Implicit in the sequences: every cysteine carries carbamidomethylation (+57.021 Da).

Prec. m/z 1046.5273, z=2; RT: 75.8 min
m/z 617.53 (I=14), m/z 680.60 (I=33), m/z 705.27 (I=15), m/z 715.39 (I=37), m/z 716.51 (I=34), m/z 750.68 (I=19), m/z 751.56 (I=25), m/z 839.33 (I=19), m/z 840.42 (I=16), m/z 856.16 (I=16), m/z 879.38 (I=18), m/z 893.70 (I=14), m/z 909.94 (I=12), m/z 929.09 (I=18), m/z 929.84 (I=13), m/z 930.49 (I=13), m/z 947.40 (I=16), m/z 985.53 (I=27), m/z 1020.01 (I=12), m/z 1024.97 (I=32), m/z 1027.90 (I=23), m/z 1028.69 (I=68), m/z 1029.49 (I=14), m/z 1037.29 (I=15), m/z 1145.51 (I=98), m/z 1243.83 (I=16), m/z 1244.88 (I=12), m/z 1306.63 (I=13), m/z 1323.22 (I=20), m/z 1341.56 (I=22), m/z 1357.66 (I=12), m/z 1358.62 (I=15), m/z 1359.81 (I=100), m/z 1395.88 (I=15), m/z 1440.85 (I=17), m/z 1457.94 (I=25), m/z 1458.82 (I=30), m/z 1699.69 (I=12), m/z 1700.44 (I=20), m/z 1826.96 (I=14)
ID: SFANTLVDVCAYAGSGNVLK[+6.0201]
Confidence in the match: 99%
Other contenders: n/a
Elemental formula: C85[13C]6H144N24O30S; Precursor mass error: -0.1 ppm; Matched intensity: 46%; Bonds covered: 6 of 19; Organism: Mus musculus; Neutral mass: 2091.040 Da; Order not shown by the fragments: S1-L6, D8-V9, A11-Y12, A13-V18, L19-K20
Peak labels:
617.53	b6-NH3
680.60	y7 or y13 2+
715.39	b7-H2O
751.56	y8
930.49	b9-NH3
947.40	b9
985.53	y10
1145.51	y11
1341.56	b12
1359.81	y13
1440.85	y14-H2O
1458.82	y14
1826.96	b18

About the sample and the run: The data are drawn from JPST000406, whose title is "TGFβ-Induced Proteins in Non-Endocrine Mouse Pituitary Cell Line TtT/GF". Species: Mus musculus. Experimental condition: strain: TtT/GF; material: cultured cells; silac mix: vehicle (light) and TGFβ (heavy); fraction: fraction 9. The digestion used trypsin. Recorded on LTQ Orbitrap. Expect fragment mass errors of up to 0.5 m/z.